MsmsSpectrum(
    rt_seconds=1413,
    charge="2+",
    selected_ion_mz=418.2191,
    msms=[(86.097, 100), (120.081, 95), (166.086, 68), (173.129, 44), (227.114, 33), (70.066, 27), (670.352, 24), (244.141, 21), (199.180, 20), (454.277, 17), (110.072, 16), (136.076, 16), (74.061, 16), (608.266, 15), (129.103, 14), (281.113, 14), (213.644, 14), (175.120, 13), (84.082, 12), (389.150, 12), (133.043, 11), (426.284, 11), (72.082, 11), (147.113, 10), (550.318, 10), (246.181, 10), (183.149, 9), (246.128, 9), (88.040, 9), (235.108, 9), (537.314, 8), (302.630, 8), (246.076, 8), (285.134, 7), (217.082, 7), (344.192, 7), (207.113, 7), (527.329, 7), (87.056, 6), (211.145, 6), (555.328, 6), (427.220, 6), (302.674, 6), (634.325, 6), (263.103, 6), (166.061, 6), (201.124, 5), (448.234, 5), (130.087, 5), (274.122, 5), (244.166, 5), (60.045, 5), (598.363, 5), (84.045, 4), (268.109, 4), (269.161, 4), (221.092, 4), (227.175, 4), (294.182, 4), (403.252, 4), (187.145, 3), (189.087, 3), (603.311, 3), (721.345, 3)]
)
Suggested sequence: SRPLTDF
Confidence in the match: confident, 98%
Next best: none in contention
Modifications: none; Chemical formula: C37H58N10O12; Theoretical neutral mass: 834.4236 Da; Cleavages seen: 4 of 6; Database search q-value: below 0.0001; Stretches of unproven order: S1-R2, P3-L4
Labelled peaks: y1+ at 166.086 | y2+ at 281.113 | b2+ at 244.141 | b4+ at 454.277 | b5+ at 555.328 | b6+ at 670.352 | y2-H2O+ at 263.103 | b2-NH3+ at 227.114 | b5-H2O+ at 537.314 | b5-H2O++ at 269.161 | a1+ at 60.045 | a4+ at 426.284 | a5+ at 527.329 | int. PL-CO at 183.149 | int. TD-CO at 189.087 | int. PL at 211.145 | int. TD at 217.082 | int. PLTD at 427.220 | Imm-P at 70.066 | Imm-T at 74.061 | Imm-L/I at 86.097 | Imm-D at 88.040 | Imm-F at 120.081

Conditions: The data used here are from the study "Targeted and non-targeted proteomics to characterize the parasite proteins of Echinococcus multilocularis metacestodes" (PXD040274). organism=Echinococcus multilocularis. Sample details: material: metacestode vesicle tissue; method: nanoLC C18, Q Exactive, data-dependent label-free. The sample was digested using trypsin. Precursor fragmentation: HCD.